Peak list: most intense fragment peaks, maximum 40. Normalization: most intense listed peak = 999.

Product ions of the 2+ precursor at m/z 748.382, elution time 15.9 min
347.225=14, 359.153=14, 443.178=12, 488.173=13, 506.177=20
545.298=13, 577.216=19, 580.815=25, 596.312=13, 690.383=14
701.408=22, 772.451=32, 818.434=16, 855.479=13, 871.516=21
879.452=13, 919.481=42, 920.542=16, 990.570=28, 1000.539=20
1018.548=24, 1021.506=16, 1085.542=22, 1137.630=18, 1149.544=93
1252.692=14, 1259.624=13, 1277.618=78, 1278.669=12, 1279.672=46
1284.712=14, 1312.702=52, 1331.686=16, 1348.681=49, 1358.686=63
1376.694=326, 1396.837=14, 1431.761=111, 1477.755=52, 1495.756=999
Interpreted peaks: y3 = 347.225 | y6 = 690.383 | y9 = 990.570 | y10 = 1137.630 | y12 = 1279.672 | b4 = 359.153 | b5 = 506.177 | b6 = 577.216 | b11 = 1149.544 | b12 = 1277.618 | b13 = 1376.694 | y11-NH3 2+ = 596.312 | b5-H2O = 488.173 | b11-CH4SO = 1085.542 | b12-H2O = 1259.624 | b13-CH4SO = 1312.702 | b13-H2O = 1358.686 | a13 = 1348.681 | prec = 1495.756
Sequence: TDAAM[+15.9949]ATKTLEKVT
Est. probability: 99%
PTMs: oxidation on M5; Chemical formula: C62H110N16O24S; Matched intensity: 79%; Backbone bonds with an ion: 8 of 13; Species: Rattus norvegicus

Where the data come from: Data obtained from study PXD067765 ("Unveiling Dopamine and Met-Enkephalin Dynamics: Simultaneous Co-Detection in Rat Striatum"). The sample was sourced from Rattus norvegicus. The sample: material: striatal slice releasate; extract: C18 microbead capture. Enzyme field: none; sample not digested. Measurements were performed with timsTOF Pro 2 as the instrument.